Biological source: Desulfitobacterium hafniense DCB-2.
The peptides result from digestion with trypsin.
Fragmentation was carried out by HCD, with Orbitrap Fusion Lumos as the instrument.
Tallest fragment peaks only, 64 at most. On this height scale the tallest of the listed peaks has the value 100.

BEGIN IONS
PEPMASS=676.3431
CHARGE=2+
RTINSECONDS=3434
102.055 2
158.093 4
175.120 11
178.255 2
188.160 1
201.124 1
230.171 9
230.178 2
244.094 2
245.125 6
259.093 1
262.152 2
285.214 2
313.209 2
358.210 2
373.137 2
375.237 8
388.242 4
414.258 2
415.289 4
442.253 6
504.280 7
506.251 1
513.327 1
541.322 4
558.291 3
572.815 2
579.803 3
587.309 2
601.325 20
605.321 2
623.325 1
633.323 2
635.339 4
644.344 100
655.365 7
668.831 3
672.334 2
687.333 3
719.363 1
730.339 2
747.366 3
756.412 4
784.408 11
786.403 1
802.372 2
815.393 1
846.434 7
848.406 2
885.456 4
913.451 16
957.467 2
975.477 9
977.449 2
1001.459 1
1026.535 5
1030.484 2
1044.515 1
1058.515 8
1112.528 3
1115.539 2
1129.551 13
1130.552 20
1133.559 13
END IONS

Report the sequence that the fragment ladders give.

In neutral form, the 2+ precursor at m/z 676.3431 has a mass of 1350.672 Da.

Starting from water plus a proton (19.018), the y series reads from the C-terminus:
y1 175.120: +156.102 = R
y2 262.152: +87.032 = S
y3 375.237: +113.085 = L/I
y4 504.280: +129.043 = E
y5 633.323: +129.043 = E
y6 747.366: +114.043 = N
y7 846.434: +99.068 = V
y8 975.477: +129.043 = E
MH+ minus the last y ion: 376.20 = M(+15.99) with the terminal +229.16

b series, read from the N-terminus, beginning at a proton (1.007):
b2 506.251: +505.244 = perhaps E + M(+15.99), after taking off the terminal +229.16 (order unknown)
b3 605.321: +99.070 = V
b4 719.363: +114.042 = N
b5 848.406: +129.043 = E
b6 977.449: +129.043 = E
The gap from the last b ion to the whole peptide (MH+, less water) is 356.22, which corresponds to a gap, left open

The matched peptide reads [TMT6plex]-M[Oxidation]EVNEELSR and has a calculated mass of 1350.665 Da. The mass differences alone cannot distinguish L from I.

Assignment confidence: very strong, 99%
Peaks accounted for:
m/z 102.055: E immonium
m/z 158.093: y1-NH3
m/z 175.120: y1
m/z 230.171: intact tag
m/z 245.125: y2-NH3
m/z 262.152: y2
m/z 358.210: y3-NH3
m/z 375.237: y3
m/z 442.253: b2-CH4SO
m/z 504.280: y4
m/z 506.251: b2
m/z 541.322: b3-CH4SO
m/z 587.309: b3-H2O
m/z 605.321: b3
m/z 633.323: y5
m/z 644.344: prec-CH4SO^2
m/z 655.365: b4-CH4SO
m/z 719.363: b4
m/z 730.339: y6-NH3
m/z 747.366: y6
m/z 784.408: b5-CH4SO
m/z 846.434: y7
m/z 848.406: b5
m/z 913.451: b6-CH4SO
m/z 957.467: y8-H2O
m/z 975.477: y8
m/z 977.449: b6
m/z 1026.535: b7-CH4SO